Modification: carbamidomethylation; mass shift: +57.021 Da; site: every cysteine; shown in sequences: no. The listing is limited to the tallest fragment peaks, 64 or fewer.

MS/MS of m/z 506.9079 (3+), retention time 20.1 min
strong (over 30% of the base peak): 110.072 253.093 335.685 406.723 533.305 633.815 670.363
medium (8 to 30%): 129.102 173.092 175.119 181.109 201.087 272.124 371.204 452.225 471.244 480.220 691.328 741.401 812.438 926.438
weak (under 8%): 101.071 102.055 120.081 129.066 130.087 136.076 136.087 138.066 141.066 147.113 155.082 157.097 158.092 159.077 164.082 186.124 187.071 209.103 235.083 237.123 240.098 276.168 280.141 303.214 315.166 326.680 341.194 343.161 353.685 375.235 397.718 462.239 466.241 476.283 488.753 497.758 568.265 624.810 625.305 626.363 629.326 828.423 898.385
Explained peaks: 175.119 is y1, 466.241 is y3, 926.438 is y7, 633.815 is y10++, 691.328 is y11++, 253.093 is b2, 158.092 is y1-NH3, 624.810 is y10-H2O++, 625.305 is y10-NH3++, 235.083 is b2-H2O, 341.194 is internal PSR, 101.071 is Imm-Q, 102.055 is Imm-E, 110.072 is Imm-H, 136.076 is Imm-Y
Assignment: HDPSRPYAEQYR
How sure: fairly high, 90%
Mods: none; Formula: C66H95N21O21; Matched intensity: 35%; From protein: TBC1 domain family member 8 (Tbc1d8, Q9Z1A9); Protein's organism: Mus musculus; Measured neutral mass: 1517.702 Da; Order taken from the database: P3-R5, P6-E9, Q10-Y11

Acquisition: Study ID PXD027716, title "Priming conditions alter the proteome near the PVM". Origin (species): Mus musculus. Conditions of this sample: strain: T. gondii ME49 expressing GFP and luciferase; material: bone marrow-derived dendritic cells; treatment: Toxoplasma gondii infection; time: 2 h post-infection. The peptides come from proteins digested with trypsin. Peptides were fragmented with HCD and the spectra were recorded on Q Exactive HF.